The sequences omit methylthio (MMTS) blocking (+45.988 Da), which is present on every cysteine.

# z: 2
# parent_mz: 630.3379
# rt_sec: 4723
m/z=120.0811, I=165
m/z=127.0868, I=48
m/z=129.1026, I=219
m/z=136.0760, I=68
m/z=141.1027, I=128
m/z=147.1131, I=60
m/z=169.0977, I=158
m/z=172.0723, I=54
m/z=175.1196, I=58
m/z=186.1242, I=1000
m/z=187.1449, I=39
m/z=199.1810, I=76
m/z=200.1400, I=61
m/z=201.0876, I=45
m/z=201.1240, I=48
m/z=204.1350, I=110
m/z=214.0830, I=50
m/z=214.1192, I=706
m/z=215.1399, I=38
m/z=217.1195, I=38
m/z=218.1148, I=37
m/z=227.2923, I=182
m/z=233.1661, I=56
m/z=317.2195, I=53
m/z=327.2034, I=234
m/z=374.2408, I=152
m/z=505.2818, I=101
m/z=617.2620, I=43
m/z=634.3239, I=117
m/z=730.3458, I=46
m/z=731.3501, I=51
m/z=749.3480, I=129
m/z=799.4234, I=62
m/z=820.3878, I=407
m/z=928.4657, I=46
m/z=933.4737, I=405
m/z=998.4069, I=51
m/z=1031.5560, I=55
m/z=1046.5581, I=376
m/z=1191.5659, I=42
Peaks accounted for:
147.11 → y1 +K
204.14 → y2 +G
317.22 → y3 +L
374.24 → y4 +G
505.28 → y5 +M
634.32 → y6 +E
749.35 → y7 +D
820.39 → y8 +A
933.47 → y9 +L
1046.56 → y10 +I
214.12 → b2 +NV
327.20 → b3 +I
129.10 → y1-H2O
186.12 → a2
Sequence: NVILADEMGLGK
How sure: 99%
Competing matches: n/a
Modified residues: none | Formula: C54H94N14O18S | Error: +1.7 ppm | Matched intensity: 70% | Cleavages seen: 10 of 11 | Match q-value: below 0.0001 | Neutral mass: 1258.661 Da | Residues the ladder does not order: N1-V2

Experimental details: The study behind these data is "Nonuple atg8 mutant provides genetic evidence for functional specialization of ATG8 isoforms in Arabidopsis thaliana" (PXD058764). The sample under study is from Arabidopsis thaliana. The sample: strain: Col-0; material: seedlings, 7-day-old; extract: streptavidin pull-down of biotinylated proteins, on-bead trypsin digest. Proteins were proteolysed with trypsin. Setup: Orbitrap Exploris 480, HCD.